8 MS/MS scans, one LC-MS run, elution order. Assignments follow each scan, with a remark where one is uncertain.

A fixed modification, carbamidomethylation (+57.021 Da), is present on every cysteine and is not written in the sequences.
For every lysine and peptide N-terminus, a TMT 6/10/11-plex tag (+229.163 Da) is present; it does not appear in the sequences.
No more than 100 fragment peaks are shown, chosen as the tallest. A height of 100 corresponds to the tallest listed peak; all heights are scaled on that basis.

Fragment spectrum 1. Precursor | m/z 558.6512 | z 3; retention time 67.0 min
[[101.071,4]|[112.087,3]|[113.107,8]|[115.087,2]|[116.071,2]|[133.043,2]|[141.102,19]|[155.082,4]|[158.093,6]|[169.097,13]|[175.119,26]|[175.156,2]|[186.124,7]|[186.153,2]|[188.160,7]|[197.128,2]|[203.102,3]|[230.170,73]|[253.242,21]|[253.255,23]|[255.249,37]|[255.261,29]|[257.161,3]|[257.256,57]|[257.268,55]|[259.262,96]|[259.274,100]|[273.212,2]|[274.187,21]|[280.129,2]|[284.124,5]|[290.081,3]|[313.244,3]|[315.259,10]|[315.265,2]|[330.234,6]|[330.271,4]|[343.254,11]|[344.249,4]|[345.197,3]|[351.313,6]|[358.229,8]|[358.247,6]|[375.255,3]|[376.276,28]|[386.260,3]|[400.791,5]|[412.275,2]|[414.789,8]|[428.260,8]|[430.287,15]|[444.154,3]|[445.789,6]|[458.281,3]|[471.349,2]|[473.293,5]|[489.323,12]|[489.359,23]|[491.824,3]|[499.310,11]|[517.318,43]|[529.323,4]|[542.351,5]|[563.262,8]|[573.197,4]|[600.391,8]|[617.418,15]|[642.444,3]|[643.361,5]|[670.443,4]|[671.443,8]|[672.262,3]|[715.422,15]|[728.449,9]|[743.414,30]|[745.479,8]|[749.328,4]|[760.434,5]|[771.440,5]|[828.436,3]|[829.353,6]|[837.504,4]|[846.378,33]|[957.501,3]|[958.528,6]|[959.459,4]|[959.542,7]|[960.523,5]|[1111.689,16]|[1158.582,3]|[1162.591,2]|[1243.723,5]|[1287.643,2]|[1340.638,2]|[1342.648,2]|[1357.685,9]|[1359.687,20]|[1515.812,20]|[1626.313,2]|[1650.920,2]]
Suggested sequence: QKLPGECEVR (confidence 90%)
Chemical formula: C66[13C]8H126N18[15N]2O21S
Monoisotopic mass: 1672.9336 Da
Share of listed intensity explained: 20%
Source protein: Vitellogenin (MGAL_10B083961, A0A8B6F3S5)
Interpreted peaks:
m/z 101.071: imm. Q
m/z 112.087: imm. R-NH3
m/z 133.043: imm. C(cam)
m/z 158.093: y1-NH3
m/z 175.119: y1
m/z 230.170: tag ion
m/z 257.161: y2-NH3
m/z 274.187: y2
m/z 330.234: a1
m/z 358.229: b1
m/z 358.247: b2++
m/z 414.789: b3++
m/z 491.824: b5++
m/z 563.262: y4
m/z 749.328: y6
m/z 829.353: y7-NH3
m/z 846.378: y7
m/z 959.459: y8
m/z 1111.689: b6

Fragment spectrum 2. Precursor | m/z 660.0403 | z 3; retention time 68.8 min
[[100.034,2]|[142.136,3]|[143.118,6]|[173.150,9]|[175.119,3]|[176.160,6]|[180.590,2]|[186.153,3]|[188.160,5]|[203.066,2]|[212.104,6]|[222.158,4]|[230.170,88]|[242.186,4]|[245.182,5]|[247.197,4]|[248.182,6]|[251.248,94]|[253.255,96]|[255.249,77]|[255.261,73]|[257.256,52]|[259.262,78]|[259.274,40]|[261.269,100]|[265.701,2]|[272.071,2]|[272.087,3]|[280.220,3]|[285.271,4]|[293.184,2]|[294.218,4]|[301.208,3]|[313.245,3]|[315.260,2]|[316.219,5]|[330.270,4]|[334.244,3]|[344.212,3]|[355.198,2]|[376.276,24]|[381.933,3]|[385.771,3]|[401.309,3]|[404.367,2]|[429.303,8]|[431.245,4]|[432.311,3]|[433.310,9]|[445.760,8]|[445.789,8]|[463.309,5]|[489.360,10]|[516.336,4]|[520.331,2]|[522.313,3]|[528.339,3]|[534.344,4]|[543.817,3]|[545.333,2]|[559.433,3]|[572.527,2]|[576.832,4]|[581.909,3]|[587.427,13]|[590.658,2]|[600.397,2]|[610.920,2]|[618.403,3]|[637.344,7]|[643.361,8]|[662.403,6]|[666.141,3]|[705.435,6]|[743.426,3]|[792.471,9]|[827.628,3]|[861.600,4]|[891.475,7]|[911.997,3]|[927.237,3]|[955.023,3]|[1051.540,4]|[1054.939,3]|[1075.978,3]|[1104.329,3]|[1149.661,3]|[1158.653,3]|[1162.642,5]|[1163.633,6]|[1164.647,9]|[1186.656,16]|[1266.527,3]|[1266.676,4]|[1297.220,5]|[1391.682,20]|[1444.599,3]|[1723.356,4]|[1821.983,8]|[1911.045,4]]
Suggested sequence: KPNEGSDSSQ[Deamidated]LK (confidence 85%)
Chemical formula: C76[13C]12H147N18[15N]3O29
Monoisotopic mass: 1977.0987 Da
Share of listed intensity explained: 19%
Source protein: Plasminogen activator inhibitor 1 RNA-binding protein (MGAL_10B051678, A0A8B6ETX6)
Interpreted peaks:
m/z 230.170: tag ion
m/z 245.182: y2++
m/z 294.218: b1++
m/z 344.212: y4-H2O++
m/z 376.276: y1
m/z 489.360: y2
m/z 559.433: a1
m/z 587.427: b1
m/z 618.403: y3
m/z 637.344: b8++
m/z 705.435: y4
m/z 792.471: y5
m/z 1051.540: y8
m/z 1158.653: a7
m/z 1186.656: b7
m/z 1391.682: y11

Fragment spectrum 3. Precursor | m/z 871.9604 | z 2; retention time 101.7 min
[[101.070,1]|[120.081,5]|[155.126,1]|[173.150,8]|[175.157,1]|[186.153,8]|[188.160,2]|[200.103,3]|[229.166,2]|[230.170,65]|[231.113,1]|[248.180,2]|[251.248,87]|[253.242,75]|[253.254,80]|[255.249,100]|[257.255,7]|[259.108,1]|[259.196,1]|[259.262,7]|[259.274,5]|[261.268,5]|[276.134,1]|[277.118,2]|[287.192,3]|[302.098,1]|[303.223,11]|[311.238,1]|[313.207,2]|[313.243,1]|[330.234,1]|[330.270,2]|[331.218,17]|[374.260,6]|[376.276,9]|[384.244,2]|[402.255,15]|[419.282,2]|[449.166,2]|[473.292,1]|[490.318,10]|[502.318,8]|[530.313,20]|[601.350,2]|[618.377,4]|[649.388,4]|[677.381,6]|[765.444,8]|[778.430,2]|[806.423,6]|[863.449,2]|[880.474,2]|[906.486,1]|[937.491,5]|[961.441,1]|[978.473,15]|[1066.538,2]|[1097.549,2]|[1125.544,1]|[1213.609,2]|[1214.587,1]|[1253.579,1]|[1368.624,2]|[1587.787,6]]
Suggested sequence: TAQFEGDFQNK (confidence 75%)
Interpreted peaks:
m/z 101.070: imm. Q
m/z 120.081: imm. F
m/z 230.170: tag ion
m/z 302.098: int EGD
m/z 303.223: a1
m/z 331.218: b1
m/z 374.260: a2
m/z 376.276: y1
m/z 384.244: b2-H2O
m/z 402.255: b2
m/z 449.166: int FEGD
m/z 473.292: y2-NH3
m/z 490.318: y2
m/z 502.318: a3
m/z 530.313: b3
m/z 601.350: y3-NH3
m/z 618.377: y3
m/z 649.388: a4
m/z 677.381: b4
m/z 765.444: y4
m/z 778.430: a5
m/z 806.423: b5
m/z 863.449: b6
m/z 880.474: y5
m/z 937.491: y6
m/z 961.441: b7-NH3
m/z 978.473: b7
m/z 1066.538: y7
m/z 1097.549: a8
m/z 1125.544: b8
m/z 1213.609: y8

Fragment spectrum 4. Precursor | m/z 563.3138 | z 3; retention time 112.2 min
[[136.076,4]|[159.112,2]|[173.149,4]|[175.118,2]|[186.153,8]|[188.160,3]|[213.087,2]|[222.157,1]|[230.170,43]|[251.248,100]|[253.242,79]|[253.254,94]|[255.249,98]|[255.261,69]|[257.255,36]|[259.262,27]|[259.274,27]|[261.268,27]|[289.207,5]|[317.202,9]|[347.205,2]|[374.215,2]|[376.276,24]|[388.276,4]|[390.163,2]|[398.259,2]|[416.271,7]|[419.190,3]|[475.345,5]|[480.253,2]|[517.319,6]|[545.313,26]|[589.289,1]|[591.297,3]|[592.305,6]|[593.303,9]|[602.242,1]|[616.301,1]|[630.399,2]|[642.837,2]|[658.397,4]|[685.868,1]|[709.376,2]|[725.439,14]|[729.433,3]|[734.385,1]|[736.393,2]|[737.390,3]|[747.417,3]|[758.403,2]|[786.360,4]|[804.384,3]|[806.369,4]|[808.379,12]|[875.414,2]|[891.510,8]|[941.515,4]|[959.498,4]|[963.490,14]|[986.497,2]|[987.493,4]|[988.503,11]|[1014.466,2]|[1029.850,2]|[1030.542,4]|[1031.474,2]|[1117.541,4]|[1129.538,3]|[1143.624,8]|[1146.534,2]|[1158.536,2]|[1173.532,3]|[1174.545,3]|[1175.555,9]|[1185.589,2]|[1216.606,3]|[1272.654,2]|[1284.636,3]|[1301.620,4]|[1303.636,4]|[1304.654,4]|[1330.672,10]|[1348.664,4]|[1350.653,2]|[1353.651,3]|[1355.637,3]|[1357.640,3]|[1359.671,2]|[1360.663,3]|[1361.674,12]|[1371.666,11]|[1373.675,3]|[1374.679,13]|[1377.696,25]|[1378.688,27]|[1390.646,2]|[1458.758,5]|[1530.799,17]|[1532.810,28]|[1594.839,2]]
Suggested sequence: SVEIAPDYSVK plus a sodium ion in place of a proton (+21.982 Da), site not determined (confidence 40%)
Interpreted peaks:
m/z 136.076: imm. Y
m/z 230.170: tag ion
m/z 289.207: a1
m/z 317.202: b1
m/z 376.276: y1
m/z 388.276: a2
m/z 398.259: b2-H2O
m/z 416.271: b2
m/z 475.345: y2
m/z 480.253: y6++
m/z 517.319: a3
m/z 545.313: b3
m/z 630.399: a4
m/z 658.397: b4
m/z 725.439: y4
m/z 729.433: b5
m/z 959.498: y6
m/z 963.490: b7
m/z 1030.542: y7
m/z 1143.624: y8
m/z 1272.654: y9

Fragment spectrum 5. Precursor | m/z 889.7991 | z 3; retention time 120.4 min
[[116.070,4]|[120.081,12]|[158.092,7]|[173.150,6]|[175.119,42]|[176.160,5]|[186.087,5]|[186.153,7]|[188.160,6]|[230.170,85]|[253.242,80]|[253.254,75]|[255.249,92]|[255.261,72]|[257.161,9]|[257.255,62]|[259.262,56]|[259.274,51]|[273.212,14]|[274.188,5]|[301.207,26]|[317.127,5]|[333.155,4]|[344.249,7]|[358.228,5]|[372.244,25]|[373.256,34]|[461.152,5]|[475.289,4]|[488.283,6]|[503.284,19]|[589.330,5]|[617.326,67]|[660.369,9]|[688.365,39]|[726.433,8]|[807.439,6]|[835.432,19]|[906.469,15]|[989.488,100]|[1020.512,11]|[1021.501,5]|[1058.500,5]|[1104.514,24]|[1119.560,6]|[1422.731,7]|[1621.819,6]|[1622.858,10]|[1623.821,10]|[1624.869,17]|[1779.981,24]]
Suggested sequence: AAMNAFANVSKN[Deamidated]GVTDEDVVR (confidence 90%)
Chemical formula: C108[13C]8H189N29[15N]2O38S
Monoisotopic mass: 2666.3740 Da
Share of listed intensity explained: 49%
Interpreted peaks:
m/z 120.081: imm. F
m/z 158.092: y1-NH3
m/z 175.119: y1
m/z 230.170: tag ion
m/z 257.161: y2-NH3
m/z 273.212: a1
m/z 274.188: y2
m/z 301.207: b1
m/z 317.127: int AMN
m/z 333.155: int NAF
m/z 344.249: a2
m/z 372.244: b2
m/z 373.256: y3
m/z 461.152: int TDED
m/z 475.289: a3
m/z 488.283: y4
m/z 503.284: b3
m/z 589.330: a4
m/z 617.326: b4
m/z 660.369: a5
m/z 688.365: b5
m/z 807.439: a6
m/z 835.432: b6
m/z 906.469: b7
m/z 989.488: y9
m/z 1020.512: b8
m/z 1104.514: y10

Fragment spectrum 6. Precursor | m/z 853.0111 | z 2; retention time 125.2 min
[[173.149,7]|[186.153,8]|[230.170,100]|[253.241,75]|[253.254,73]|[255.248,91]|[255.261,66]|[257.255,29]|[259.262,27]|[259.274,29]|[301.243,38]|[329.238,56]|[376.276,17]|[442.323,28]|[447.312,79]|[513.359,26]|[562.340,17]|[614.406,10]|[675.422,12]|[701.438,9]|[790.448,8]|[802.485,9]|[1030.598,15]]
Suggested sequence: VIATSTIDLN[Deamidated]AK (confidence 99%)
Chemical formula: C70[13C]8H135N15[15N]2O24
Monoisotopic mass: 1704.0075 Da
Share of listed intensity explained: 51%
Source protein: Vitellogenin domain-containing protein (MGAL_10B068583, A0A8B6DJL7)
Interpreted peaks:
m/z 230.170: tag ion
m/z 301.243: a1
m/z 329.238: b1
m/z 376.276: y1
m/z 442.323: b2
m/z 447.312: y2
m/z 513.359: b3
m/z 562.340: y3
m/z 614.406: b4
m/z 675.422: y4
m/z 701.438: b5
m/z 790.448: y5
m/z 802.485: b6
m/z 1030.598: b8

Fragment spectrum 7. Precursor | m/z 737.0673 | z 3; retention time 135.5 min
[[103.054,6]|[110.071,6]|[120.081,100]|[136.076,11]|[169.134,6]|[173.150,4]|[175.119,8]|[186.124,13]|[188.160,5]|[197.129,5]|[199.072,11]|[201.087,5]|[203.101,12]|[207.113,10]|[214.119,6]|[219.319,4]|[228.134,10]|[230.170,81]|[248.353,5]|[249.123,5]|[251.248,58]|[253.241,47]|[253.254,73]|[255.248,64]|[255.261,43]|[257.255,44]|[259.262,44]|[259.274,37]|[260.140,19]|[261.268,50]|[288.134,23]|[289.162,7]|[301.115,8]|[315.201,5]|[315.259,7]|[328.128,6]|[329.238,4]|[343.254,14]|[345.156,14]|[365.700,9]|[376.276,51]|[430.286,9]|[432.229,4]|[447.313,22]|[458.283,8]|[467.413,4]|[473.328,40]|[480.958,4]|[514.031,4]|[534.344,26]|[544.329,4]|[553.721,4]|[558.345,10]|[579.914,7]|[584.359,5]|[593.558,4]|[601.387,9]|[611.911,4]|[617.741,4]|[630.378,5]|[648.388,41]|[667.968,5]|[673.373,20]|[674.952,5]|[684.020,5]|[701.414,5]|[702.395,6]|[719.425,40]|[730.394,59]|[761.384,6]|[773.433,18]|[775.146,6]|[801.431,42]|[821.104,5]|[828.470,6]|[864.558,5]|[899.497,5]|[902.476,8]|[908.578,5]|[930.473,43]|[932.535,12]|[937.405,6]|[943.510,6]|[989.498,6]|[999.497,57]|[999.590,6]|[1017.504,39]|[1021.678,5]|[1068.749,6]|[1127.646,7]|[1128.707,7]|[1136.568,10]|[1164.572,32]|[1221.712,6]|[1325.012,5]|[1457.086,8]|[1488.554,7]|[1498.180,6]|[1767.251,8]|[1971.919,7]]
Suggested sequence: ISQN[Deamidated]GAESFINVANSAK (confidence 99%)
Chemical formula: C90[13C]8H159N23[15N]2O32
Monoisotopic mass: 2208.1792 Da
Share of listed intensity explained: 45%
Source protein: Hemicentin (MGAL_10B047027, A0A8B6FU41)
Interpreted peaks:
m/z 120.081: imm. F
m/z 230.170: tag ion
m/z 301.115: int QN[Deamidated]G
m/z 315.259: a1
m/z 343.254: b1
m/z 376.276: y1
m/z 430.286: b2
m/z 447.313: y2
m/z 534.344: y3
m/z 558.345: b3
m/z 630.378: y4-H2O
m/z 648.388: y4
m/z 673.373: b4
m/z 701.414: y5-H2O
m/z 702.395: y5-NH3
m/z 719.425: y5
m/z 730.394: b5
m/z 773.433: a6
m/z 801.431: b6
m/z 902.476: a7
m/z 930.473: b7
m/z 932.535: y7
m/z 999.497: b8-H2O
m/z 1017.504: b8
m/z 1164.572: b9

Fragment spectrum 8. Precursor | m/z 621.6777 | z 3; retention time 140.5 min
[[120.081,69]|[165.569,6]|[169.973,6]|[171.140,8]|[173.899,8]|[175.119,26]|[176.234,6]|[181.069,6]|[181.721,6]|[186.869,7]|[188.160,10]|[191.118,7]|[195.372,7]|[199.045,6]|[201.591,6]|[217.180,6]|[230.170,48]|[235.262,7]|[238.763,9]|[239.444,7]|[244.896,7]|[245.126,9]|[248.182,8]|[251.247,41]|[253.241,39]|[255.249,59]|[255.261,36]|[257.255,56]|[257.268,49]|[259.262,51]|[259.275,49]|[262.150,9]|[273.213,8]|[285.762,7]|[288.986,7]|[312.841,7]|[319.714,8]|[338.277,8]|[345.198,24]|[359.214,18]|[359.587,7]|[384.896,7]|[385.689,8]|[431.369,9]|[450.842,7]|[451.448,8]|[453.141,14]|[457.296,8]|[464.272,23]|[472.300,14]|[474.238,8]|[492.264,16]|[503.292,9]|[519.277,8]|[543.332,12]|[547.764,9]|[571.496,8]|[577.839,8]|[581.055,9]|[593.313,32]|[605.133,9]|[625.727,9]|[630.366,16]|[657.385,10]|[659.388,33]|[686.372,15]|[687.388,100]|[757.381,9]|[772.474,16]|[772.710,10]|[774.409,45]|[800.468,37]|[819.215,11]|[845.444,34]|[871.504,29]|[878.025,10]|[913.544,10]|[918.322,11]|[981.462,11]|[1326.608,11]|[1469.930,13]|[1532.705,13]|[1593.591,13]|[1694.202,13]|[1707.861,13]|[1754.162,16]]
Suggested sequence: ELASGLAFAN[Deamidated]GVQISR (confidence 90%)
Chemical formula: C79[13C]4H136N21[15N]O26
Monoisotopic mass: 1862.0101 Da
Share of listed intensity explained: 35%
Source protein: Strictosidine synthase conserved region domain-containing protein (MGAL_10B056533, A0A8B6FWT2)
Interpreted peaks:
m/z 120.081: imm. F
m/z 175.119: y1
m/z 230.170: tag ion
m/z 245.126: y2-NH3
m/z 262.150: y2
m/z 359.214: b1
m/z 472.300: b2
m/z 503.292: y4
m/z 543.332: b3
m/z 630.366: b4
m/z 659.388: y6
m/z 687.388: b5
m/z 757.381: y7-NH3
m/z 772.474: a6
m/z 774.409: y7
m/z 800.468: b6
m/z 845.444: y8
m/z 871.504: b7

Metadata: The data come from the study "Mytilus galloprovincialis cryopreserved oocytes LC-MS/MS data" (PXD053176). Sample: Mytilus galloprovincialis. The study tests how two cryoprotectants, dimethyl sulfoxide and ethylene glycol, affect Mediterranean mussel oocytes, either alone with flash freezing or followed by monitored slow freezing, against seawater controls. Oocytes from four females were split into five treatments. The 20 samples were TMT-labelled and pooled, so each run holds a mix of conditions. Conditions of this sample: material: oocytes; multiplexed conditions: seawater control, DMSO 1.5 M, ethylene glycol 1.5 M, each cryoprotectant with flash freezing or monitored slow freezing; fraction: 4. Digested with trypsin. The instrument used was LTQ Orbitrap Elite.